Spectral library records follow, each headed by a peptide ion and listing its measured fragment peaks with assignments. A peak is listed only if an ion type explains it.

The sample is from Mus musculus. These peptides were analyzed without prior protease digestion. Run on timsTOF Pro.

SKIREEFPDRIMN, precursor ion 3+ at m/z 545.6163
528.272;0.11 = internal-IREE
533.280;0.10 = y4
648.314;0.20 = y5
725.384;0.11 = b6-H2O
728.336;0.41 = y6-NH3
743.401;0.33 = b6
745.361;1.00 = y6
862.470;0.66 = a7
890.463;0.18 = b7
1371.725;0.22 = b11
1402.684;0.31 = y11-NH3
1419.686;0.90 = y11
Match probability: 0.99